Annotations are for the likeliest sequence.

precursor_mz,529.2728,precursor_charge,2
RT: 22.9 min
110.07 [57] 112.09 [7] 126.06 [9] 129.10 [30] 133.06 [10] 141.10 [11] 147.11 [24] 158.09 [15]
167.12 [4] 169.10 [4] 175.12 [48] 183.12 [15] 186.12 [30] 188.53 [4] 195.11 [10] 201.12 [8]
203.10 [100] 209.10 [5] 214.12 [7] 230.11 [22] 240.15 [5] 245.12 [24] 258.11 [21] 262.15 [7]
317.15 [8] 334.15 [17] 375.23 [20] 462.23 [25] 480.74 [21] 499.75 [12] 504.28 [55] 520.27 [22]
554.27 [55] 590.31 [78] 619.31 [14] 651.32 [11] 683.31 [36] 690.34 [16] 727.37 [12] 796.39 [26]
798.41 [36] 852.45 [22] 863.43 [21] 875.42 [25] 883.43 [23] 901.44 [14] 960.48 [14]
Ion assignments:
- 175.12: y1
- 262.15: y2
- 375.23: y3
- 504.28: y4
- 619.31: y5
- 690.34: y6
- 875.42: y8
- 183.12: b1
- 240.15: b2
- 554.27: b5
- 683.31: b6
- 796.39: b7
- 883.43: b8
- 158.09: y1-NH3
- 245.12: y2-NH3
- 520.27: precursor-H2O(2+)
- 112.09: imm. R-NH3
Interpretation: [Delta:H(2)C(2)]-RGQADELSR (highly likely, 85%)
Precursor mass error: -0.2 ppm
Source protein: Uncharacterized protein (POCTA_138.1.T0090058, A0A8S1SCR8)
Protein positions: 7343-7351
Order taken from the database: none

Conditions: The proteins had been digested by trypsin. Which instrument? LTQ Orbitrap Elite.